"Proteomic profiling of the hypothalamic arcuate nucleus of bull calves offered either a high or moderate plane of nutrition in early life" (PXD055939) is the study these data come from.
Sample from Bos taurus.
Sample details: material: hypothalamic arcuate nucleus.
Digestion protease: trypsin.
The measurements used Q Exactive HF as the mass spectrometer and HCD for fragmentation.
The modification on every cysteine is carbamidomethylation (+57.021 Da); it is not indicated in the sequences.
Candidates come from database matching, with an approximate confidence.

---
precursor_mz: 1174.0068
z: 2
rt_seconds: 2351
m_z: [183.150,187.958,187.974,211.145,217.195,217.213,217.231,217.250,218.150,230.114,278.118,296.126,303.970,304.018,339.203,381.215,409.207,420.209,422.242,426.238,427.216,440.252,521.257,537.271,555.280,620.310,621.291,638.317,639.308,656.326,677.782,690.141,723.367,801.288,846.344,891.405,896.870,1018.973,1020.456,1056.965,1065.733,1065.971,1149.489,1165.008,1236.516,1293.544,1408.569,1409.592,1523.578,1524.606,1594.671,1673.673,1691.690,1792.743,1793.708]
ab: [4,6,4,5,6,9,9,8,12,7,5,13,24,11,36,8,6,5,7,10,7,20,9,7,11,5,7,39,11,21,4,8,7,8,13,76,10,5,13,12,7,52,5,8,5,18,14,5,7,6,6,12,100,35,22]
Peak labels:
ion	m/z
internal-PL-CO	183.15
internal-PL	211.15
y2	218.15
internal-QT	230.11
b3-H2O	296.13
internal-PLQ	339.20
b4-H2O	409.21
y4	420.21
internal-SPLQ	426.24
b4	427.22
internal-PLQT	440.25
y5	521.26
b5-H2O	537.27
b5	555.28
b6-H2O	638.32
b6	656.33
y17^2	846.34
y9	891.41
y18^2	896.87
y10	1020.46
y21-H2O^2	1056.97
y21^2	1065.97
y11	1149.49
p-H2O^2	1165.01
y12	1236.52
y13	1293.54
y14	1408.57
y17-H2O	1673.67
y17	1691.69
y18	1792.74
Hits:
- ESPLQTPADDGSEEPGSETSDAK 0.99
Modifications: none | Elemental formula: C94H147N25O45 | Calculated mass: 2345.9983 Da | Backbone bonds with an ion: 13 of 22 | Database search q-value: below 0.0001 | From protein: Microtubule-associated protein tau (MAPT, P29172) | Protein positions: 34-56 | Species: Bos taurus | Order not fixed by the main ion series: E1-S2, P3-L4, P7-D9, P15-E18, S20-D21, A22-K23